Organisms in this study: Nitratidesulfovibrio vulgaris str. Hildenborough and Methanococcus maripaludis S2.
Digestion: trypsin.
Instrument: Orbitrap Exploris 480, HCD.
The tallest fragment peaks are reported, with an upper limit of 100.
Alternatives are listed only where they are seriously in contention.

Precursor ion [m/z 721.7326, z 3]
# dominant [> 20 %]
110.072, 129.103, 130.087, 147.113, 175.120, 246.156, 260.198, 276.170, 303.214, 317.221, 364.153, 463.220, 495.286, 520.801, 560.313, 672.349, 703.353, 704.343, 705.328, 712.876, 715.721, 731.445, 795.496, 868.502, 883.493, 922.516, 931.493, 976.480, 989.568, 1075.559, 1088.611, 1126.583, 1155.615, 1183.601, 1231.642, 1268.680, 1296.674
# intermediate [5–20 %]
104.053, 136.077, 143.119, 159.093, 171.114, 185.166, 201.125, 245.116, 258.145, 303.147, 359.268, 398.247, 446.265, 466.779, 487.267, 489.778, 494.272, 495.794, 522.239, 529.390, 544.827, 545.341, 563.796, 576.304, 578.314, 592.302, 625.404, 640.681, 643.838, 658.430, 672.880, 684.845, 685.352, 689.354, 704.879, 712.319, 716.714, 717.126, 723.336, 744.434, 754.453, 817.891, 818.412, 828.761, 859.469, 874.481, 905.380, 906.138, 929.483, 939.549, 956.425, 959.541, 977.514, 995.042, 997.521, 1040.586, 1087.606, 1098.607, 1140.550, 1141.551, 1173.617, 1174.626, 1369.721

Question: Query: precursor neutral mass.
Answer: 2162.176 Da, which is the difference m/z − 1.00728 multiplied by 3.

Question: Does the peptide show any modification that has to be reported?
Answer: Negative.

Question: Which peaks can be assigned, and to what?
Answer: 110.072 -> Imm-H, 136.077 -> Imm-Y, 175.120 -> y1, 303.147 -> b2-NH3, 303.214 -> y2, 398.247 -> y6++, 466.779 -> y7++, 495.286 -> y8++, 529.390 -> y4, 544.827 -> y9++, 658.430 -> y5, 684.845 -> b12++, 685.352 -> b12++ isotope, 715.721 -> precursor-H2O+++, 795.496 -> y6, 817.891 -> b14++, 922.516 -> y16++, 976.480 -> b8, 989.568 -> y8, 995.042 -> b17++, 1075.559 -> b9, 1088.611 -> y9, 1174.626 -> b10, 1231.642 -> b11

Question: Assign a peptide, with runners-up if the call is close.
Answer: YRPETLSEVVGHHEIIKR, confident, 99%
Probably co-isolated: LRELLEENEGIK, 2+, precursor 721.91. Ions: 147.113 -> y1, 260.198 -> y2, 317.221 -> y3, 446.265 -> y4, 625.404 -> b5, 689.354 -> y6, 754.453 -> b6, 883.493 -> b7, 1126.583 -> b9, 1173.617 -> y10, 1183.601 -> b10